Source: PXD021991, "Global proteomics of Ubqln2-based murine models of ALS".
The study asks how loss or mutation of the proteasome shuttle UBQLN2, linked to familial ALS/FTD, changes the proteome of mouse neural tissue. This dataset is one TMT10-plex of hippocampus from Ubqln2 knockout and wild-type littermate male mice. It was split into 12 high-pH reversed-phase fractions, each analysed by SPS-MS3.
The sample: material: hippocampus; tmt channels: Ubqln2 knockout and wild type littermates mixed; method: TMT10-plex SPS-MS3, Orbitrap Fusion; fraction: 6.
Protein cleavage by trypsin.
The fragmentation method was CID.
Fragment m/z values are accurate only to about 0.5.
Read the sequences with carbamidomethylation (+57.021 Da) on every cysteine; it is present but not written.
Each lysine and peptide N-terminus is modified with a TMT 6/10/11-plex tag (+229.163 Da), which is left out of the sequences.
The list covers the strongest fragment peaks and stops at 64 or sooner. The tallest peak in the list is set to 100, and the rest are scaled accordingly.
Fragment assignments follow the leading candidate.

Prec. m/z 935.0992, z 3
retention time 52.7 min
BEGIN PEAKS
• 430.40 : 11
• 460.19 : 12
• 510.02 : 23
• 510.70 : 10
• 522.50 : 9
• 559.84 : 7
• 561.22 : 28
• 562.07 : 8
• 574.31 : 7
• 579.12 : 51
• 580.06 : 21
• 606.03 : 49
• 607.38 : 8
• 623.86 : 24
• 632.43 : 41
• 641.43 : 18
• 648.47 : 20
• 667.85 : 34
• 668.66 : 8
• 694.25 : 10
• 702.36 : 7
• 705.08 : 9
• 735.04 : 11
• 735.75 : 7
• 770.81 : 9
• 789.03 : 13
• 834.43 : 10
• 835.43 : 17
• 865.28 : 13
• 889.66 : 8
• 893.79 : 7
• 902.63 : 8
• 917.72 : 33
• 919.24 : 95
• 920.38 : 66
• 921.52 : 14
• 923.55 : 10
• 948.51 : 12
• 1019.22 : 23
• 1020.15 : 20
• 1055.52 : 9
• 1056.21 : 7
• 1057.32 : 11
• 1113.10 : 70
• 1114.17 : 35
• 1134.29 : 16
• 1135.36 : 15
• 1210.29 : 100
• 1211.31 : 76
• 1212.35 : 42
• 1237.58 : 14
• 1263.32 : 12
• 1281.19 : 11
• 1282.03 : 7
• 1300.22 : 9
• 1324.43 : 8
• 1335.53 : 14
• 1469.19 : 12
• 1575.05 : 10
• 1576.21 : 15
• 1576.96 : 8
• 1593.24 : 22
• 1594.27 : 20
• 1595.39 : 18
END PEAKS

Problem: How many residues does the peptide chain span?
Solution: Residue count: 25.

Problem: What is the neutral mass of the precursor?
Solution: It is 2802.276 Da, since (m/z − 1.00728) × 3 gives that value.

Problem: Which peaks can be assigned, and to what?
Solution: 579.12 -> y5, 694.25 -> y6 +D, 919.24 -> y8 +PQ, 460.19 -> y8^2, 1056.21 -> y9 +H, 1210.29 -> y11 +PG, 606.03 -> y11^2, 1281.19 -> y12 +A, 641.43 -> y12^2, 735.04 -> y14^2 +ST, 770.81 -> y15^2 +A, 835.43 -> y16^2 +E, 561.22 -> b3 +TVM, 705.08 -> b5 +SG, 1019.22 -> b8 +ENA, 1134.29 -> b9 +D, 1263.32 -> b10 +E, 667.85 -> b11^2 +A, 1055.52 -> b19^2, 702.36 -> b12-H2O^2, 865.28 -> b16-H2O^2, 1113.10 -> y10 or b20^2, 562.07 -> b3 iso1, 580.06 -> y5 iso1, 920.38 -> y8 iso1, 1211.31 -> y11 iso1, 1282.03 -> y12 iso1

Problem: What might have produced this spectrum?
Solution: TVMSGENADEASTAPGHPQDGSYPR
Match confidence: 0.99
Lower-ranked matches: -